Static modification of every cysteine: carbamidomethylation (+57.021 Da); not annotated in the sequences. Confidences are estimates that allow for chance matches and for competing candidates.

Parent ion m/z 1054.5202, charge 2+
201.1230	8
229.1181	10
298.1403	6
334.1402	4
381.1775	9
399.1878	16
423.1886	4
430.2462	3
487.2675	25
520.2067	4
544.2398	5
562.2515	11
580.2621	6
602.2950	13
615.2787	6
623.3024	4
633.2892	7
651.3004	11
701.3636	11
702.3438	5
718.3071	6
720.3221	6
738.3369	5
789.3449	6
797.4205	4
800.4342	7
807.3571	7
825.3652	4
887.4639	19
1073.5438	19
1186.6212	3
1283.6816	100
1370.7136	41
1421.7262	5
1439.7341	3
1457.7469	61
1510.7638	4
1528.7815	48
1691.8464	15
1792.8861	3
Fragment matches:
430.2462 → y3 +PWK
487.2675 → y4 +G
602.2950 → y5 +D
701.3636 → y6 +V
800.4342 → y7 +V
887.4639 → y8 +S
1073.5438 → y9 +W
1186.6212 → y10 +I
1283.6816 → y11 +P
1370.7136 → y12 +S
1457.7469 → y13 +S
1528.7815 → y14 +A
1691.8464 → y15 +Y
1792.8861 → y16 +T
229.1181 → b2 +N[Deamidated]L
580.2621 → b5 +STY
651.3004 → b6 +A
738.3369 → b7 +S
825.3652 → b8 +S
1439.7341 → y13-H2O
1510.7638 → y14-H2O
298.1403 → b3-H2O
399.1878 → b4-H2O
562.2515 → b5-H2O
633.2892 → b6-H2O
720.3221 → b7-H2O
807.3571 → b8-H2O
201.1230 → a2
623.3024 → a6
423.1886 → internal STYA
Proposed peptide: N[Deamidated]LSTYASSPIWSVVDGPWK
Conf.: high
Other possibilities: none found
Mods: deamidation on N1; Molecular formula: C98H142N22O30; Theoretical neutral mass: 2107.0262 Da; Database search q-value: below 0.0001; Protein match: Bacterial extracellular solute-binding protein (FEAC_09250, A0A0D8FVB3); Residues: 235-253; Protein's organism: Ferrimicrobium acidiphilum; Precursor neutral mass: 2107.026 Da

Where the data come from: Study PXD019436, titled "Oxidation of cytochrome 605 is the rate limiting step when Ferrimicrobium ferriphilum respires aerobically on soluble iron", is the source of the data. organism=Ferrimicrobium acidiphilum DSM 19497. Recorded for this sample: strain: DSM 19497; material: cells. Protein cleavage by trypsin. Tandem mass spectra were obtained on Orbitrap Fusion by means of HCD fragmentation.